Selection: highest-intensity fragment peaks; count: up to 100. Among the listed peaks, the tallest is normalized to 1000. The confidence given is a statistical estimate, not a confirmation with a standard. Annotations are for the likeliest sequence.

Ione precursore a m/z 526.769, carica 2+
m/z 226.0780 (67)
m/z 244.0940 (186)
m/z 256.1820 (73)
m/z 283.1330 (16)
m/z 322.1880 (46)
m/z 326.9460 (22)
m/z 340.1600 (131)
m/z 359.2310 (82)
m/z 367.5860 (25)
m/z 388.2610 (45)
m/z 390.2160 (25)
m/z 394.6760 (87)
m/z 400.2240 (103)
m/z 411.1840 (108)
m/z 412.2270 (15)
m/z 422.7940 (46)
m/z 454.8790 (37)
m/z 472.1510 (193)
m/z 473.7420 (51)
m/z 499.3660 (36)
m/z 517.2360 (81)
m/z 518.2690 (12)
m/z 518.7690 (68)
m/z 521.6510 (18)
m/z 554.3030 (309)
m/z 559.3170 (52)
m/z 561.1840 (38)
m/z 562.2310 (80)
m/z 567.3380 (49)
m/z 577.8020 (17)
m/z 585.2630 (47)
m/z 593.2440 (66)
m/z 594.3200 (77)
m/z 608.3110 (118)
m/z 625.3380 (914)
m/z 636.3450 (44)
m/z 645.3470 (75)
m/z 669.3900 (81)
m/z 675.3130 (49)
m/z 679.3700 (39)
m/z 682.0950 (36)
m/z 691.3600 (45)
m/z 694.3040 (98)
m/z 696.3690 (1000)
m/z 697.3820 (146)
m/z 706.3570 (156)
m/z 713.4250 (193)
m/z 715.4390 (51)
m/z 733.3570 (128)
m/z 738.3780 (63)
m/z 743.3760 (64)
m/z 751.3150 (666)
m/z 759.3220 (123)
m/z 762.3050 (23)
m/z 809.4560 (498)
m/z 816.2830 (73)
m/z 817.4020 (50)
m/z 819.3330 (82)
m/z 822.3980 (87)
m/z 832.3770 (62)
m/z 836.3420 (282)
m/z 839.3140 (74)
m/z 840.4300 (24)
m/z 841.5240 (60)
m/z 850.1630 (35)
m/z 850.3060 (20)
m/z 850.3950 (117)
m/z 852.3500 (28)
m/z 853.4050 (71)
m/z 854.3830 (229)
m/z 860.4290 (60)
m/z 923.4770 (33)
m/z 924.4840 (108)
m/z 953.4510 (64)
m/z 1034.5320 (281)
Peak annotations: 554.3030 = y4; 625.3380 = y5 +A; 696.3690 = y6 +A; 809.4560 = y7 +I; 924.4840 = y8 +D; 244.0940 = b2 +QD; 608.3110 = y5-NH3; 226.0780 = b2-H2O; 411.1840 = b4-NH3; 594.3200 = b6-H2O; 860.4290 = b8-H2O; 518.2690 = parent-NH3++; 322.1880 = int ALH
Proposed peptide: QDIAALHER
Estimated confidence: 99%
Elemental formula: C44H73N15O15; Share of listed intensity explained: 40%; Cleavages seen: 5 of 8; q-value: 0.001; Protein: Dynein heavy chain, cytoplasmic (PDIGIT_LOCUS1731, A0A9W4U3R9); Position in protein: 631-639; Precursor neutral mass: 1051.523 Da; Order not fixed by the main ion series: L6-R9

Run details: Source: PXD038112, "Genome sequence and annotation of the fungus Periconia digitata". Organism: Periconia digitata. The sample: strain: Y3 (CNCM I-4278); material: mycelium. The sample was digested using trypsin. Spectrometer: timsTOF Pro.